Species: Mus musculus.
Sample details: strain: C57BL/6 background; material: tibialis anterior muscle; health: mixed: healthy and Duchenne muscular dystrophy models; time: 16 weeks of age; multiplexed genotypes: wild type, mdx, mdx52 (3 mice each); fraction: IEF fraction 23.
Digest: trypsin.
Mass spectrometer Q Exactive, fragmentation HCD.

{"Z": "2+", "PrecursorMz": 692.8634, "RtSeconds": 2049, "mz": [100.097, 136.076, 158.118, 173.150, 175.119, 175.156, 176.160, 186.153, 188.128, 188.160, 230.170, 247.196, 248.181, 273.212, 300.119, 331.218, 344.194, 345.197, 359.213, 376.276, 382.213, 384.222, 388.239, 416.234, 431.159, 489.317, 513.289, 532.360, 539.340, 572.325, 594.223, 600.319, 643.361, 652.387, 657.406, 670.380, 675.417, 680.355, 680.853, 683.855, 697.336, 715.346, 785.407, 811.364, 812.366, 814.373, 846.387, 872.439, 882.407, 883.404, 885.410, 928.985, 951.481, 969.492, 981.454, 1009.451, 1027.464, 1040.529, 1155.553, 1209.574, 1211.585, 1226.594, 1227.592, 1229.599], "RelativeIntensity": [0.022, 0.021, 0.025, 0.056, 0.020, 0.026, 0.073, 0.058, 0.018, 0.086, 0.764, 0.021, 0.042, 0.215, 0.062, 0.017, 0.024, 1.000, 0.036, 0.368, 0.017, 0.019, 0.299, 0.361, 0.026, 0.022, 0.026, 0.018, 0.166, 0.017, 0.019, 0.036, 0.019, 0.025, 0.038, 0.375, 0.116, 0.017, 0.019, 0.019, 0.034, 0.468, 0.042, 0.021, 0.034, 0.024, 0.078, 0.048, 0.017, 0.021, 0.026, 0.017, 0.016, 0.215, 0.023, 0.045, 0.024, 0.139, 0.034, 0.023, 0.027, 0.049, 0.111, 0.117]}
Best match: (tmt)-DAPSDMYK(tmt)
Confidence: very high, 99%
Elemental formula: C55[13C]8H99N11[15N]2O19S | Intensity explained: 75% | Cleavages seen: 7 of 7 | Source protein: Calpain-3 (Capn3, Q64691) | Residues: 243-250 | Organism: Mus musculus | Observed mass: 1383.712 Da | Residues whose order the peaks leave open: none
Explained peaks:
376.276  y1
539.340  y2
670.380  y3
785.407  y4
872.439  y5
969.492  y6
1040.529  y7
345.197  b1
416.234  b2
513.289  b3
600.319  b4
715.346  b5
846.387  b6
1009.451  b7
951.481  y6-H2O
697.336  b5-H2O
388.239  a2
572.325  a4
981.454  a7
683.855  precursor-H2O^2
300.119  internal PSD
431.159  internal PSDM
594.223  internal PSDMY
136.076  Imm-Y
230.170  intact tag